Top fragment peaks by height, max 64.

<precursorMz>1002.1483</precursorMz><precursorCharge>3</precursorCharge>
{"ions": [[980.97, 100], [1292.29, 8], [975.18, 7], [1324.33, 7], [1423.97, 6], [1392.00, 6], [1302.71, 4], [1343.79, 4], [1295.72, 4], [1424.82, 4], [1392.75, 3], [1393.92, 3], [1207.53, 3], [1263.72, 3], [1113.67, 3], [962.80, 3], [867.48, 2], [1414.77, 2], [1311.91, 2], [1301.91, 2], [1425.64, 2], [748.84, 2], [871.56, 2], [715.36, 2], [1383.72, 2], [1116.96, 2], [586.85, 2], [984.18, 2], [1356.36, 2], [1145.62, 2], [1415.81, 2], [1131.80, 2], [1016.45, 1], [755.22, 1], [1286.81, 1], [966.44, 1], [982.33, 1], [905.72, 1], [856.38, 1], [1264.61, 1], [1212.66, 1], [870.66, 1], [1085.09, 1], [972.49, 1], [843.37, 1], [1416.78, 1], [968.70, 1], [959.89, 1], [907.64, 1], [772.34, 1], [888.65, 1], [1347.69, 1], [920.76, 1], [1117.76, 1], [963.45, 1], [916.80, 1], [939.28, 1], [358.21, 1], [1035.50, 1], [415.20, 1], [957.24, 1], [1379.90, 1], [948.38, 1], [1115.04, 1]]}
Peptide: [+229.1629]-QGPSGSSGERGPP[+15.9949]GPM[+15.9949]GPPGLAGPP[+15.9949]GESGR, probability 0.30; or [+229.1629]-QGPSGSSGERGPP[+15.9949]GPMGPP[+15.9949]GLAGPP[+15.9949]GESGR, probability 0.10; or [+229.1629]-QGPSGSSGERGPP[+15.9949]GP[+15.9949]MGPPGLAGPP[+15.9949]GESGR, probability 0.10
These differ only in where the modification sits.
Explained peaks for the first candidate: y13 = 1207.53, y28++ = 1295.72, y29++ = 1324.33, b27++ = 1343.79

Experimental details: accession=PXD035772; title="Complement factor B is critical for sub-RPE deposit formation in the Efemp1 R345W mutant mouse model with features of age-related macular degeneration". Taxon: Mus musculus. Protein digestion was performed with trypsin. Fragmentation by CID; spectra measured on Orbitrap Fusion Lumos. Fragment m/z values are accurate only to about 0.5.